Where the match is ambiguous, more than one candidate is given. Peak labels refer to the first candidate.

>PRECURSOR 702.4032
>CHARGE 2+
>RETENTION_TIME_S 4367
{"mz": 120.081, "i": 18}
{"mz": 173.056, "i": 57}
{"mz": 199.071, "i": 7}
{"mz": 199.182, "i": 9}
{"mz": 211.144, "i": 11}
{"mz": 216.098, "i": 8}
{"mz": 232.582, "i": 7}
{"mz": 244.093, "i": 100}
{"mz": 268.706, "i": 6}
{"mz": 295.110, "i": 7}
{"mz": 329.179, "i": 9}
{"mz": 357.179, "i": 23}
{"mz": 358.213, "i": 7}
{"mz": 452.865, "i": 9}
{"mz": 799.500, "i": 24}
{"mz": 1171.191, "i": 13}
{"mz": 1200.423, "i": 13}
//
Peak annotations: 120.081 imm. F, 173.056 b2, 211.144 internal-PI, 216.098 a3, 244.093 b3, 295.110 internal-FM(ox), 329.179 a4, 357.179 b4, 358.213 internal-PIF
Possible peptides:
* DGAIIAPIFM(ox)LVK, probability 85%
Mass error: +1.7 ppm | Matched intensity: 73%

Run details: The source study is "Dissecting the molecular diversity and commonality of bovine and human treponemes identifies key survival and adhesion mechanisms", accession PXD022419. Proteolysis was carried out with trypsin. Measured on Q Exactive.